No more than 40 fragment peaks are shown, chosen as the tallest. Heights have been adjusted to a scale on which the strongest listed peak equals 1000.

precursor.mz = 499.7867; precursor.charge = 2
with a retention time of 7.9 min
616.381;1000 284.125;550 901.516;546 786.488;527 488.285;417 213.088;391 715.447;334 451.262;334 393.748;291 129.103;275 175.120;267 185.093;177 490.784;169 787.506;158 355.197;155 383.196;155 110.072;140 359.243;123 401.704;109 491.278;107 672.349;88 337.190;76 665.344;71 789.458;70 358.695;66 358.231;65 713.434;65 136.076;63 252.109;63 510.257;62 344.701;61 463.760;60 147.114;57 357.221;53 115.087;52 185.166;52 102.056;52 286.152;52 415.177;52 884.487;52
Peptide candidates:
- PDAVKEALR, probability 0.99
Precursor error: +3.2 ppm | Intensity explained: 77% | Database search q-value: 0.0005 | From protein: Serine--tRNA ligase (serS, A0A8S0W1T1) | Organism: Acididesulfobacillus acetoxydans | Observed mass: 997.559 Da | Peptide ends: one end was not made by the enzyme | Order not fixed by the main ion series: A7-L8
Matched peaks:
616.381;1000(y_5) 284.125;550(b_3) 901.516;546(y_8) 786.488;527(y_7) 488.285;417(y_4) 213.088;391(b_2) 715.447;334(y_6) 451.262;334(y_8^2+) 393.748;291(y_7^2+) 129.103;275(none) 175.120;267(y_1) 185.093;177(a_2) 490.784;169(parent-18^2+) 787.506;158(none) 355.197;155(a_4) 383.196;155(b_4) 110.072;140(none) 359.243;123(y_3) 401.704;109(none) 491.278;107(parent-17^2+) 672.349;88(none) 337.190;76(none) 665.344;71(none) 789.458;70(none) 358.695;66(none) 358.231;65(y_6^2+) 713.434;65(none) 136.076;63(none) 252.109;63(none) 510.257;62(none) 344.701;61(none) 463.760;60(none) 147.114;57(none) 357.221;53(none) 115.087;52(none) 185.166;52(none) 102.056;52(immonium E) 286.152;52(none) 415.177;52(none) 884.487;52(y_8-17)

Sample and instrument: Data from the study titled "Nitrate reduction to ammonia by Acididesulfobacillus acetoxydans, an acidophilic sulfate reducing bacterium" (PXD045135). Sample organism: Acididesulfobacillus acetoxydans. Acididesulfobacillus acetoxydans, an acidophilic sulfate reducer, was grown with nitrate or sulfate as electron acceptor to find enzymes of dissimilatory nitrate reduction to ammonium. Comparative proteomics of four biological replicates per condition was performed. The sample: strain: DSM 29876; material: cells; medium: anoxic basal medium with glycerol and yeast extract; time: mid-exponential phase; treatment: nitrate as electron acceptor (20 mM nitrate). The proteins underwent trypsin digestion. Precursors were fragmented using HCD; instrument: Orbitrap Exploris 480.